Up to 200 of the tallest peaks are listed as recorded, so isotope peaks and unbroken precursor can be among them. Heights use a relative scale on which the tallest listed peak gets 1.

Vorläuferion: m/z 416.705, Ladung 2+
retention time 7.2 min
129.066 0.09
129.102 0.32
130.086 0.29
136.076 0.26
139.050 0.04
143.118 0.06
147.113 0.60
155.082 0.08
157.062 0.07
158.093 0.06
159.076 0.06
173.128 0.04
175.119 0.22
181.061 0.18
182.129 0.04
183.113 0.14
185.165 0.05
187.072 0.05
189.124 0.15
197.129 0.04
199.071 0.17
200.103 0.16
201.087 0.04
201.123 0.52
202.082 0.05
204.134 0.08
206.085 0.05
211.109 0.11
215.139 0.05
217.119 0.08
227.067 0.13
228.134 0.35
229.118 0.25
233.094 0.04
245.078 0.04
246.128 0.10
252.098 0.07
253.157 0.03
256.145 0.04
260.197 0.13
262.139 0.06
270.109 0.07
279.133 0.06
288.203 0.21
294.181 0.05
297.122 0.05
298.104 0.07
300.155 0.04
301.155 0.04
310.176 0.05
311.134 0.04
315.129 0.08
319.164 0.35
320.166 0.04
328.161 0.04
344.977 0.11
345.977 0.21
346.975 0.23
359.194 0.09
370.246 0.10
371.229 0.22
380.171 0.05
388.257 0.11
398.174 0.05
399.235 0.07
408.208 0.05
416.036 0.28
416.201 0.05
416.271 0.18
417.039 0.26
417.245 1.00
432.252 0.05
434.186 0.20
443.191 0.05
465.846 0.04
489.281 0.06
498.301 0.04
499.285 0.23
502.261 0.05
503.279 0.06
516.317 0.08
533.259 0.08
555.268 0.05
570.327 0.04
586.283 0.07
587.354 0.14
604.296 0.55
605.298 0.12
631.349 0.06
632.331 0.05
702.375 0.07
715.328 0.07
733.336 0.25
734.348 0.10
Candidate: VEAVDGDK (99%)
Molecular formula: C34H57N9O15
Matched intensity: 33%
Cleavages seen: 7 of 7
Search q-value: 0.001
Organism: Homo sapiens
Explained peaks:
y1 147.113
y6 604.296
a2 201.123
y3 319.164
y1-H2O 129.102
y1-NH3 130.086
b2 229.118
y7 733.336
y4 434.186
y6 M+1 605.298
b2-H2O 211.109
y5 533.259
y7-H2O 715.328
y6-H2O 586.283
y2 262.139
y3-H2O 301.155
b3 300.155
y3 M+1 320.166

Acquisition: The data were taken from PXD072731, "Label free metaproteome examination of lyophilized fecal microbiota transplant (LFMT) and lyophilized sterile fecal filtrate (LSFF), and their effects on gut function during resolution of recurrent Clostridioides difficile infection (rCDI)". The sample was obtained from Homo sapiens. The sample was digested using trypsin. Acquisition details: instrument Orbitrap Exploris 480, fragmentation HCD.